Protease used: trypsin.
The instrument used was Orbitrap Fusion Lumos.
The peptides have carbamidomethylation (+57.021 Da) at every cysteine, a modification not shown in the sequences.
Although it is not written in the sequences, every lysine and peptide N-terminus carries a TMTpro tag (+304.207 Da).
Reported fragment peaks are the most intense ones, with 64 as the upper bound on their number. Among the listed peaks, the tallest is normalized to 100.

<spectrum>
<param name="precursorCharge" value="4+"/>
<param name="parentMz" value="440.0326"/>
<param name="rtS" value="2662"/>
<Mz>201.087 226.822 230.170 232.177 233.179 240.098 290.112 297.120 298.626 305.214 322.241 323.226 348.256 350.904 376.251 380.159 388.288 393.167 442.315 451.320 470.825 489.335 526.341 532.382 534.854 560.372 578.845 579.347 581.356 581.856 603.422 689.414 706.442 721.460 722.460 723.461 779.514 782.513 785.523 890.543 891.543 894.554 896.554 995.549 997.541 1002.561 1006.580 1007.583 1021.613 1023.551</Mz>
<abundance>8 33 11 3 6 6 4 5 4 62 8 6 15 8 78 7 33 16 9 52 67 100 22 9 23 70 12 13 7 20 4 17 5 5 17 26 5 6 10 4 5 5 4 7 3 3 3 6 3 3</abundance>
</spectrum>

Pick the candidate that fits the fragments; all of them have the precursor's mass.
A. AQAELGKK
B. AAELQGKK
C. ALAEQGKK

C, namely ALAEQGKK. Counting the matched b and y ions gives 4 for A, 6 for B and 8 for C.

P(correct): 0.99
Fragment ions: 201.087 internal AE, 305.214 tag ion, 348.256 a1, 376.251 b1, 442.315 y2^2, 451.320 y1, 470.825 y3^2, 489.335 b2, 526.341 y4-NH3^2, 532.382 a3, 534.854 y4^2, 560.372 b3, 689.414 b4